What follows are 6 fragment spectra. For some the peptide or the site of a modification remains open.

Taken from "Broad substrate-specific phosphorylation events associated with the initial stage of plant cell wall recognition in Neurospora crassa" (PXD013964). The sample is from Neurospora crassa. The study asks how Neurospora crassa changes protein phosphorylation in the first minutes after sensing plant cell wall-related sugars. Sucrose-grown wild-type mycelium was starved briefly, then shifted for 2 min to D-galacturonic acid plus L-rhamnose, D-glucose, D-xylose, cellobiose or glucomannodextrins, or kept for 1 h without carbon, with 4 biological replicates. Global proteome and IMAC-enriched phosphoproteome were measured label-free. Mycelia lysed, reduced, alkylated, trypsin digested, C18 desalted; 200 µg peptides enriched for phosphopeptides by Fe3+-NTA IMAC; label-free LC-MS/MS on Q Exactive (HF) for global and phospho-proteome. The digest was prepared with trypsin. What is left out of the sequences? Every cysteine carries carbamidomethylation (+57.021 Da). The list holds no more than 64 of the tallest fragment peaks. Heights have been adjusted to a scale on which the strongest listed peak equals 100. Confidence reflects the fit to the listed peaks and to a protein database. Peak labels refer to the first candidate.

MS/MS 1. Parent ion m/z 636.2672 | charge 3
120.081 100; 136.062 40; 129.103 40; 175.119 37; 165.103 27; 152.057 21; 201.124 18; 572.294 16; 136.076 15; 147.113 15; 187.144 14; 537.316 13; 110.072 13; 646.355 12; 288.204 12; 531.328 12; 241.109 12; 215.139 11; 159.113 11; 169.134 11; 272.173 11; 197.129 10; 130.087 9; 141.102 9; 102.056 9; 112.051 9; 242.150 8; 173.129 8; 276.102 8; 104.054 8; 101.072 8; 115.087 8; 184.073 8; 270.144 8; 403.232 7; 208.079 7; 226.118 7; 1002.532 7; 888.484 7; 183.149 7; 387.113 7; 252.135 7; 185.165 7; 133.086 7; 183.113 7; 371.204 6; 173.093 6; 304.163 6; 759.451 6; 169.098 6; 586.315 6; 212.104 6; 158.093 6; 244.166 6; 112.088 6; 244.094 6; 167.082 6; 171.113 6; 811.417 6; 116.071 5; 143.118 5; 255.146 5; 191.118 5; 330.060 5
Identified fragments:
y1 +R 175.119
y2 +E 304.163
y3 +V 403.232
y4 +K 531.328
y5 +D 646.355
y7 +EL 888.484
y8 +N 1002.532
y1-NH3 158.093
immonium E 102.056
immonium R-NH3 112.088
immonium F 120.081
Putative peptide: FCDS[Phospho]SDLNELDKVER
Confidence: 55%
Alternatives: FCDSS[Phospho]DLNELDKVER, 45%
Protein match: Smr domain-containing protein (NCU04091, Q7RWL8)

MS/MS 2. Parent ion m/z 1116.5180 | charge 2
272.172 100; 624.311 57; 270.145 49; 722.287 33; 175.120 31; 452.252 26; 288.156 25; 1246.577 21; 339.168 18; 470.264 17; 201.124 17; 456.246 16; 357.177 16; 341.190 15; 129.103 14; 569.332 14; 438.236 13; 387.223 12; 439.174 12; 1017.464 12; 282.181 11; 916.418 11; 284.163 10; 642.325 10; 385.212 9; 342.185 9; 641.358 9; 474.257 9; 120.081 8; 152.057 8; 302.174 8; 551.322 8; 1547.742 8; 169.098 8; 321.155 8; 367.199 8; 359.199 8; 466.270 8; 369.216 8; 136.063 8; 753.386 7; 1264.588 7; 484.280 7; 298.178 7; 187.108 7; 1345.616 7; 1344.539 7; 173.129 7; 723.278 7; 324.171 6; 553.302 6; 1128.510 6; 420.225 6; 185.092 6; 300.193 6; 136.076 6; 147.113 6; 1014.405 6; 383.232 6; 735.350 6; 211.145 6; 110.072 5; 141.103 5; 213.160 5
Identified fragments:
y1 +R 175.120
y2 +P 272.172
y3 +S[Phospho] 439.174
y6 +PAD 722.287
y8 +YE 1014.405
y11 +TQT 1344.539
b3 +SSI 288.156
b4 +V 387.223
b5 +S 474.257
y3-H3PO4 341.190
y6-H3PO4 624.311
y8-H3PO4 916.418
y9-H3PO4 1017.464
y11-H3PO4 1246.577
y12-H3PO4 1345.616
y14-H3PO4 1547.742
b3-H2O 270.145
b4-H2O 369.216
b5-H2O 456.246
b6-H2O 569.332
PA-CO internal 141.103
PA internal 169.098
SI-CO internal 173.129
VS internal 187.108
SI internal 201.124
IV internal 213.160
SIV-H2O internal 282.181
SIT-H2O internal 284.163
SIV internal 300.193
SIT internal 302.174
immonium Y 136.076
Putative peptide: SSIVSITTVTQTYEPADS[Phospho]PR
Confidence: 90%
Mods: phosphorylation on S18
Mass error: -6.5 ppm
Protein match: Orotidine 5'-phosphate decarboxylase (pyr-4, P05035)

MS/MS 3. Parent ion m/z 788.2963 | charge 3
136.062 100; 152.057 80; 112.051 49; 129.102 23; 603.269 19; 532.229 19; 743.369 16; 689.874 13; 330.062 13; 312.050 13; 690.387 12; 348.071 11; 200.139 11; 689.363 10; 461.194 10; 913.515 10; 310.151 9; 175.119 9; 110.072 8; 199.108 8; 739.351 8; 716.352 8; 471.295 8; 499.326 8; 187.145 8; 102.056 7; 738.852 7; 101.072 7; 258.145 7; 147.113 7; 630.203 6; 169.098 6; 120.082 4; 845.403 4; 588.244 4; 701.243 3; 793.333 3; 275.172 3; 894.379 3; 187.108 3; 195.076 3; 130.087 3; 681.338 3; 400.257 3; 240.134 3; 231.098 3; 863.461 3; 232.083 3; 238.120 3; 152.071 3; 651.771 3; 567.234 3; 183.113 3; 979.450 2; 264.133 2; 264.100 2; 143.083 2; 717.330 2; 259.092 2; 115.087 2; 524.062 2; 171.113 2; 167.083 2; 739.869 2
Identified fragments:
y1 +R 175.119
y5 630.203
y6 +A 701.243
b3 +TAH 310.151
b5 +PC 567.234
b7 +PE 793.333
b8 +T 894.379
y4-H3PO4 461.194
y4-H3PO4^2+ 231.098
y5-H3PO4 532.229
y6-H3PO4 603.269
y7-H3PO4 716.352
immonium E 102.056
immonium H 110.072
Putative peptide: TAHPCPETES[Phospho]TEELAACGS[Phospho]R
Confidence: 65%
Alternatives: TAHPCPETEST[Phospho]EELAACGS[Phospho]R, 30%
Protein match: G-protein coupled receptor (gpr-2, Q7S075)

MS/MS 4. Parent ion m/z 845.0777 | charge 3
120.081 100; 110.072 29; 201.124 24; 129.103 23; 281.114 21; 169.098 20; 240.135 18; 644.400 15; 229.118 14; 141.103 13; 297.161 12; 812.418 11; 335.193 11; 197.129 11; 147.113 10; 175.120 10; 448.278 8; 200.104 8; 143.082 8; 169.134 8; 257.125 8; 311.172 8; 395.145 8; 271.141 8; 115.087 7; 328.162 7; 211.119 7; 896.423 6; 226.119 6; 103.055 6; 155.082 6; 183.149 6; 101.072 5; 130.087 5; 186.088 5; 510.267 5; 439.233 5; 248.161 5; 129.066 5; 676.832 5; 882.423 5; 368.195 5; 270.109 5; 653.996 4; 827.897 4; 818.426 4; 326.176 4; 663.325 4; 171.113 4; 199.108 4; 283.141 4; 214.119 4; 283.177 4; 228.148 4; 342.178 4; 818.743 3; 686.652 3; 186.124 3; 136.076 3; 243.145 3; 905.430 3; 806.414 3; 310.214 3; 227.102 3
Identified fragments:
y1 +K 147.113
y2 +T 248.161
y3 +S 335.193
y4 +I 448.278
y6 +PV 644.400
b2 +AR 228.148
b3 +S[Phospho] 395.145
y1-H2O 129.103
y1-NH3 130.087
b2-NH3 211.119
b13-H3PO4^2+ 676.832
b16-H3PO4^2+ 827.897
b17-H3PO4^2+ 896.423
parent-H3PO4^3+ 812.418
PVI internal 310.214
immonium H 110.072
Putative peptide: ARS[Phospho]PERLESTGADNSTHPVISTK
Confidence: 85%
Mods: phosphorylation on S3
Mass error: +5.6 ppm
Protein match: Kinase (NCU03546, Q1K5C9)

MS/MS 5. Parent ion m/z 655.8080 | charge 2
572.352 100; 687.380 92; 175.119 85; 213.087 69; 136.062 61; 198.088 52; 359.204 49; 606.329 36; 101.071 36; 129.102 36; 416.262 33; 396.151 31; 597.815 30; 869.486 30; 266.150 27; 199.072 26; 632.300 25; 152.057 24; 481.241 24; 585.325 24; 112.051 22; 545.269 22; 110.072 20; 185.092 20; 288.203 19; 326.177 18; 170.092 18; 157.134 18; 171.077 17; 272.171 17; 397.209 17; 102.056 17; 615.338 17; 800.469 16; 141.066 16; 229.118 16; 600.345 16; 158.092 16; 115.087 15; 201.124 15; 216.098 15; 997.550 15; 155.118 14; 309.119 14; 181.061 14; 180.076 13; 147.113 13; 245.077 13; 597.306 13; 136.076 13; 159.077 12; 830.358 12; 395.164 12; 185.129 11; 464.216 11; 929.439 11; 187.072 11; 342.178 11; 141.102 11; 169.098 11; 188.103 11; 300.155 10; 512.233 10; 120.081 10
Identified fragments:
y1 +R 175.119
y2 +L 288.203
y3 +Q 416.262
y5 +GV 572.352
y6 +D 687.380
y7 +I 800.469
b2 +QS 216.098
y1-NH3 158.092
y8-H3PO4 869.486
y9-H3PO4 997.550
b2-H2O 198.088
b2-NH3 199.072
a1 101.071
a2 188.103
Putative peptide: QSQS[Phospho]IDGVQLR
Confidence: 99%
Mods: phosphorylation on S4
Mass error: -1.0 ppm
Protein match: Cyclin-dependent protein kinase complex component (NCU08772, Q1K4U8)

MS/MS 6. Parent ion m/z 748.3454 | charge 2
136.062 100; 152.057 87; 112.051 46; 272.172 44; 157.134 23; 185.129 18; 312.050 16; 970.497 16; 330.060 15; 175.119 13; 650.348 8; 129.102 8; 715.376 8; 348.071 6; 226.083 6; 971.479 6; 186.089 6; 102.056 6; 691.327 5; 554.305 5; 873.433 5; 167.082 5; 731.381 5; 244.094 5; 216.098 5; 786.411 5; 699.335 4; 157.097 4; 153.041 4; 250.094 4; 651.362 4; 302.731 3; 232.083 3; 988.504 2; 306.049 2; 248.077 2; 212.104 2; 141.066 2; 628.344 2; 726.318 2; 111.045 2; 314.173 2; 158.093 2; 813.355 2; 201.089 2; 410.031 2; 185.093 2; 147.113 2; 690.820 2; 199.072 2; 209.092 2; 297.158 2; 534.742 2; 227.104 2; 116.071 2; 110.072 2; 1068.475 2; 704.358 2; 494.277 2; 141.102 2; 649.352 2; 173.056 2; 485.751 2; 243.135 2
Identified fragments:
y1 +R 175.119
y2 +P 272.172
y6 726.318
y7 +S 813.355
y10 +PSA 1068.475
y10^2+ 534.742
b2 +AL 185.129
b3 +E 314.173
y1-NH3 158.093
y6-H3PO4 628.344
y7-H3PO4 715.376
y8-H3PO4 786.411
y9-H3PO4 873.433
y10-H3PO4 970.497
y10-H3PO4^2+ 485.751
a2 157.134
immonium E 102.056
Putative peptide: ALENPSASTTAT[Phospho]PR
Confidence: 80%
Alternatives: ALENPSAST[Phospho]TATPR, 10%; ALENPSASTT[Phospho]ATPR, 10%
Protein match: ORC6 first cyclin-like domain-containing protein (NCU10376, V5IQX2)